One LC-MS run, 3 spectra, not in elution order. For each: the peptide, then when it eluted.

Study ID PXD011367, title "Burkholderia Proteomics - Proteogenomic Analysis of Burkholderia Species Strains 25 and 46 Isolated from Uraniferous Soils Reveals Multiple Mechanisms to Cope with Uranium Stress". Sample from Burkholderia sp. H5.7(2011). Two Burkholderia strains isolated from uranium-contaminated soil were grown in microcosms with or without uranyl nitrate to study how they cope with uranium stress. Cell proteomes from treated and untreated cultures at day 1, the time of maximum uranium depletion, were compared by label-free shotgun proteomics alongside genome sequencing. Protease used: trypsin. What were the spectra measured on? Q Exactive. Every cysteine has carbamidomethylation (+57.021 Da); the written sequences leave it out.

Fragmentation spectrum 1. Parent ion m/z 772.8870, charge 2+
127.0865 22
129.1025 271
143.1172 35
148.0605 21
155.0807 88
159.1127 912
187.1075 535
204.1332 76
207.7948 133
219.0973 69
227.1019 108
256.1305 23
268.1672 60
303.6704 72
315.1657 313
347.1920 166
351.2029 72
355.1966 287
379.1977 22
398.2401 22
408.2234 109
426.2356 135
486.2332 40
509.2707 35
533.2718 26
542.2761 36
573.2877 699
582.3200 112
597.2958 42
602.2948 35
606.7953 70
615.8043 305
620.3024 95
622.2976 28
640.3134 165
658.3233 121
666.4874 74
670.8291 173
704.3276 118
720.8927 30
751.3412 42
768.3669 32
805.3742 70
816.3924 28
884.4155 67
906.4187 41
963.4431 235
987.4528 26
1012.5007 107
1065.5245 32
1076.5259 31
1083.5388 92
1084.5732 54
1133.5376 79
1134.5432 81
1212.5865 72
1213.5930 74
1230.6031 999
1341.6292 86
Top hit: SVQPGLGTTMPEKAE
Estimated confidence: 99%
Peak labels: int PG-CO = 127.0865; y1 = 148.0605; int PG = 155.0807; a2 = 159.1127; b2 = 187.1075; y2 = 219.0973; int PE = 227.1019; int PGL = 268.1672; b3 = 315.1657; y3 = 347.1920; int PEK = 355.1966; int PEKA = 426.2356; y5 = 573.2877; b6 = 582.3200; y12-H2O²⁺ = 606.7953; y12²⁺ = 615.8043; y13-H2O²⁺ = 670.8291; y6 = 704.3276; y7 = 805.3742; y8 = 906.4187; y9 = 963.4431; y10 = 1076.5259; y12-H2O = 1212.5865; y12-H2O isotope = 1213.5930; y12 = 1230.6031; y13-NH3 = 1341.6292
tR = 31.6 min

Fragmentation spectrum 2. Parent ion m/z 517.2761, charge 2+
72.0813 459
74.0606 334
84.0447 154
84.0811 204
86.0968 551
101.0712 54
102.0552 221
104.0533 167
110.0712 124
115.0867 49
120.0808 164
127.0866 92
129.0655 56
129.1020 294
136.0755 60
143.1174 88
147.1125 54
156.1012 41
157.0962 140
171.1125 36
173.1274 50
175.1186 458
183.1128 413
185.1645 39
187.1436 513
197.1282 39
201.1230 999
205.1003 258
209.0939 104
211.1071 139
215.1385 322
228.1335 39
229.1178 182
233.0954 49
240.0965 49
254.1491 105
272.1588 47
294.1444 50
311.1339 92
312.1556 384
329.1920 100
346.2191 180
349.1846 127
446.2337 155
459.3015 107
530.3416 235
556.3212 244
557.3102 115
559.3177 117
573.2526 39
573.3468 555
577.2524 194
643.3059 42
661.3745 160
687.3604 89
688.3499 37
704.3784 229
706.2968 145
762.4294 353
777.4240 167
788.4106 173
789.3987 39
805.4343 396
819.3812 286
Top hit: EVTMNIK[+43.0058]R
Estimated confidence: 90%
Peak labels: Imm-V = 72.0813; Imm-T = 74.0606; Imm-E-H2O = 84.0447; Imm-L/I = 86.0968; a1 = 102.0552; Imm-M = 104.0533; y1 = 175.1186; a2 = 201.1230; int TM-CO = 205.1003; b2-H2O = 211.1071; int NI = 228.1335; b2 = 229.1178; int TM = 233.0954; b3-H2O = 312.1556; y2-NH3 = 329.1920; y2 = 346.2191; y3 = 459.3015; y4-NH3 = 556.3212; y4 = 573.3468; y5-NH3 = 687.3604; y6-NH3 = 788.4106; y6 = 805.4343
tR = 28.4 min

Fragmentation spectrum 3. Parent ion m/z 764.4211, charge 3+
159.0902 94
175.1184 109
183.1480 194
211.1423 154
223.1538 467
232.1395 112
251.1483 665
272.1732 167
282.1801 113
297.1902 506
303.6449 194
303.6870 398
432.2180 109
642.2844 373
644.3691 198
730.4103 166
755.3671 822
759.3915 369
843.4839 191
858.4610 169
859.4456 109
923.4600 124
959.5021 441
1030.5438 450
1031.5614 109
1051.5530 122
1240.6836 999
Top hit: HLFDELPAKPLATVDVLAQ[+0.9840]GR
Estimated confidence: 95%
Peak labels: y1 = 175.1184; int LP-CO = 183.1480; int LP = 211.1423; a2 = 223.1538; y2 = 232.1395; b2 = 251.1483; int LPA = 282.1801; int PAK = 297.1902; y4 = 432.2180; b5 = 642.2844; y6 = 644.3691; b6 = 755.3671; y7 = 759.3915; y8 = 858.4610; b8 = 923.4600; y9 = 959.5021; y10 = 1030.5438; b9 = 1051.5530; y12 = 1240.6836
tR = 56.0 min